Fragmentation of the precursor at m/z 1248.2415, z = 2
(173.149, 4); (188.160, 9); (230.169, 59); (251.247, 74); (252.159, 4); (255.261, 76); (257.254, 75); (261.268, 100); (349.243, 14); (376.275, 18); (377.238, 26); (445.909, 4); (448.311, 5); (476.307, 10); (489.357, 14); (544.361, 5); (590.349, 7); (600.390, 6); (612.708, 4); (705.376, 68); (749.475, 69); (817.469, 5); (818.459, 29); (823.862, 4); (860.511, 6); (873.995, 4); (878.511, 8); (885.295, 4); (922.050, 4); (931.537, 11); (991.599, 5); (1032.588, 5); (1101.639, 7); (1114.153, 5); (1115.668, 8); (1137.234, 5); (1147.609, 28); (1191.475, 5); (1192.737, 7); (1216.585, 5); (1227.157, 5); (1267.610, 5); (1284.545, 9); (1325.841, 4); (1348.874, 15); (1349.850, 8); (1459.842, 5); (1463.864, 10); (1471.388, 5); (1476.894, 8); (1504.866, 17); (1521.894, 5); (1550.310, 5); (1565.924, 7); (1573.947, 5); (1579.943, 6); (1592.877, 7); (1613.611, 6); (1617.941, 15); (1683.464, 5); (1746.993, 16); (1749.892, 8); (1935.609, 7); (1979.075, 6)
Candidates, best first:
1. [TMT6plex]-FVNDLLTDK[TMT6plex]LEPYLK[TMT6plex] [almost certain]
Theoretical neutral mass: 2494.4655 Da
Precursor mass error: +1.2 ppm
Intensity explained: 47%
Cleavages seen: 13 of 14
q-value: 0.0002
Species: Mytilus galloprovincialis
Order not shown by the fragments: P12-Y13
Explained peaks: 230.169 is intact tag, 349.243 is a(1), 376.275 is y(1), 377.238 is b(1), 448.311 is a(2), 476.307 is b(2), 489.357 is y(2), 590.349 is b(3), 600.390 is int(K[TMT6plex]LE), 705.376 is b(4), 749.475 is y(4), 818.459 is b(5), 860.511 is y(5)-H2O, 873.995 is b(11)++, 878.511 is y(5), 931.537 is b(6), 991.599 is y(6), 1032.588 is b(7), 1147.609 is b(8), 1348.874 is y(7), 1463.864 is y(8), 1504.866 is b(9), 1617.941 is b(10), 1746.993 is b(11)

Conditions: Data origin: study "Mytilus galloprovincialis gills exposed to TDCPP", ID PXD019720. Sample species: Mytilus galloprovincialis. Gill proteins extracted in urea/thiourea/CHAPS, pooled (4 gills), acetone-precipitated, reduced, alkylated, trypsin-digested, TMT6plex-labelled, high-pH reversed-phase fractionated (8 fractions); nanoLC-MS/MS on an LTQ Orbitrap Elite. Sample conditions: run type: fraction series; material: gills; mixed conditions: control, solvent control (acetone) and TDCPP 10 µg/L at 7 and 28 days; extract: high pH reversed-phase peptide fraction; fraction: fraction 7. Enzyme used for proteolysis: trypsin. The experiment used LTQ Orbitrap Elite as its mass spectrometer.